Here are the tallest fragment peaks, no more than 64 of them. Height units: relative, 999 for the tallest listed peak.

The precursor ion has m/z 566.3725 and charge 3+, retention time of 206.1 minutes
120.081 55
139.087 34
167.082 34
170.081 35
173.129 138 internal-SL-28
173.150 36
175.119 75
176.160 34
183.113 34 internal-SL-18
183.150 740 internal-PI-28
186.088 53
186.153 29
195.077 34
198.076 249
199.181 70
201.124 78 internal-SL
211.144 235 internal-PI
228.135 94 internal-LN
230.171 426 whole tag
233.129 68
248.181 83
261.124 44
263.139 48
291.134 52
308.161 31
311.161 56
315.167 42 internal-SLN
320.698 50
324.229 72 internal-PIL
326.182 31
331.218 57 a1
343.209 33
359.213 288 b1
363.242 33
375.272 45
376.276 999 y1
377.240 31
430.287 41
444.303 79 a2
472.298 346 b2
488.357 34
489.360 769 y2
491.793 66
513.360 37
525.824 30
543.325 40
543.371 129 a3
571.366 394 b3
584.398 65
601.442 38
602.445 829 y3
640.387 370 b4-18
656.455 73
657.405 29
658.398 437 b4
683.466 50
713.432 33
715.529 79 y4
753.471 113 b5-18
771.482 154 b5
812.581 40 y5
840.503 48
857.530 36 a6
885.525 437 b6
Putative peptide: [+229.1629]-EIVSLNPILIK[+229.1629] - 99%
Chemical formula: C74[13C]8H143N15[15N]2O20 | Theoretical neutral mass: 1696.0904 Da | Share of listed intensity explained: 79% | Backbone bonds with an ion: 10 of 10 | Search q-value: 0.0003 | Species: Emiliania huxleyi | Measured neutral mass: 1696.096 Da | Order not shown by the fragments: none

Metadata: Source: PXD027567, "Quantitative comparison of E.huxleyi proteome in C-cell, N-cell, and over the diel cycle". The sample was sourced from Emiliania huxleyi. Enzymatic digestion was performed using trypsin. Recorded with HCD fragmentation (instrument: Q Exactive HF).